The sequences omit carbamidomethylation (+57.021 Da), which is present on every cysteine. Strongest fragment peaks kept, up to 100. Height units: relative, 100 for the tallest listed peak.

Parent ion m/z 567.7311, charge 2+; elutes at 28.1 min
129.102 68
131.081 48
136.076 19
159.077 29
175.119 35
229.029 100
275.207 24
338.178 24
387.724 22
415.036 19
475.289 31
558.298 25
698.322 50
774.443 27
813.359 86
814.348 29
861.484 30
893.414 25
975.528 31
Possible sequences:
1. SSM[Oxidation]DSCLYR (very strong)
Formula: C44H71N13O18S2
Calculated mass: 1133.4481 Da
Mass error: -0.4 ppm
Bond coverage: 4 of 8
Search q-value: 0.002
Protein match: Protein TANC2 (TANC2, Q9HCD6)
Residues: 219-227
Precursor neutral mass: 1133.448 Da
Marked peaks:
m/z 136.08: Y immonium
m/z 175.12: y1
m/z 338.18: y2
m/z 698.32: y5
m/z 813.36: y6

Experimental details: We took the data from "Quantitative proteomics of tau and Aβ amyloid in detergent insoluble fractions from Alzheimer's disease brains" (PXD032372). Taxonomy: Homo sapiens. Digestion was done with trypsin. Tandem mass spectra were obtained on Orbitrap Eclipse by means of HCD fragmentation.